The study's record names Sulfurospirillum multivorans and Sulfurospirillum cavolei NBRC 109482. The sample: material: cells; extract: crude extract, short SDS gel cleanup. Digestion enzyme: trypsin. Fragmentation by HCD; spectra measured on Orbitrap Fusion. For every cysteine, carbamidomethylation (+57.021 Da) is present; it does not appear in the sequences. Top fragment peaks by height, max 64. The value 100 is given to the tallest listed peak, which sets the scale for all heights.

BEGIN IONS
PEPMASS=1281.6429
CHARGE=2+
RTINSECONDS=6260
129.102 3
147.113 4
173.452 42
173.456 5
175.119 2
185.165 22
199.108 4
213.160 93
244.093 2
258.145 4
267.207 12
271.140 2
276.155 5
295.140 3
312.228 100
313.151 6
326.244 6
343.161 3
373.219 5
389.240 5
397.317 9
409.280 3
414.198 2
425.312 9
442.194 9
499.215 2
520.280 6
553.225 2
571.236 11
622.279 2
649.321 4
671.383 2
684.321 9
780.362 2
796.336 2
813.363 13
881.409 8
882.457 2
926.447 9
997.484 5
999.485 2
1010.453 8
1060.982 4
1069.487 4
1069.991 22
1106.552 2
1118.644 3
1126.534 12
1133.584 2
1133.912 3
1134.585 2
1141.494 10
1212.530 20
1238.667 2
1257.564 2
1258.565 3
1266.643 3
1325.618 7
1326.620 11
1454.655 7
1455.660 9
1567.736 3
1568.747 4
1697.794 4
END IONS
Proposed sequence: VLVIPTNEELEIAMETMEMIEK
Match probability: 99%
Molecular formula: C111H188N24O38S3
Precursor mass error: +1.3 ppm
Matched intensity: 68%
Backbone bonds with an ion: 16 of 21
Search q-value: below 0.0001
Protein: Acetate kinase (ackA, A0AA86ALM5)
Location: 379-400
Residues the ladder does not order: V1-L2, P5-E9
Fragment assignments: y(1) 147.113, y(2) 276.155, y(3) 389.240, y(4) 520.280, y(5) 649.321, y(6) 780.362, y(7) 881.409, y(8) 1010.453, y(9) 1141.494, y(10) 1212.530, y(11) 1325.618, y(12) 1454.655, y(13) 1567.736, y(18)++ 1069.487, b(2) 213.160, b(3) 312.228, b(4) 425.312, y(1)-H2O 129.102, y(2)-H2O 258.145, y(18)-NH3++ 1060.982, a(2) 185.165, a(4) 397.317, internal PT 199.108, internal NE 244.093, internal PTN-H2O 295.140, internal PTN 313.151, internal LVI 326.244, internal PTNE 442.194, internal PTNEE 571.236, internal PTNEEL 684.321, y(12) isotope 1455.660, y(13) isotope 1568.747